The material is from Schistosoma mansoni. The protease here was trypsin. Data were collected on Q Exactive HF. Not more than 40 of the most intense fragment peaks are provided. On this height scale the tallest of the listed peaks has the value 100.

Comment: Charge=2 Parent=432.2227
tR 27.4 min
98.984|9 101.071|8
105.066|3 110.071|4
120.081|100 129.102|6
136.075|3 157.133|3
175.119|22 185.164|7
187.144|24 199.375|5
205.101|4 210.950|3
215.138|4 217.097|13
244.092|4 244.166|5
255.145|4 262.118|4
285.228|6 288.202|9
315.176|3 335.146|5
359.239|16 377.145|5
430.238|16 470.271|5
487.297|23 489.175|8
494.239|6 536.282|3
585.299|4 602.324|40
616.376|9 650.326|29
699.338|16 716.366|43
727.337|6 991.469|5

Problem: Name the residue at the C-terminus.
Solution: R (arginine).

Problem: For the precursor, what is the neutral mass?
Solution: A neutral mass of 862.431 Da follows from (m/z − 1.00728) × 2.

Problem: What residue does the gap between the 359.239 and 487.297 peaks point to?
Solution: Observed difference: 128.058. Matching residue: glutamine (Q). Residue mass: 128.059.

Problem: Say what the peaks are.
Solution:
m/z 101.071: Imm-Q
m/z 120.081: Imm-F
m/z 175.119: y1
m/z 244.092: int. DQ
m/z 262.118: b2
m/z 288.202: y2
m/z 359.239: y3
m/z 377.145: b3
m/z 470.271: y4-NH3
m/z 487.297: y4
m/z 585.299: y5-NH3
m/z 602.324: y5
m/z 699.338: y6-NH3
m/z 716.366: y6

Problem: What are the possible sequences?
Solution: FNDQAIR 0.99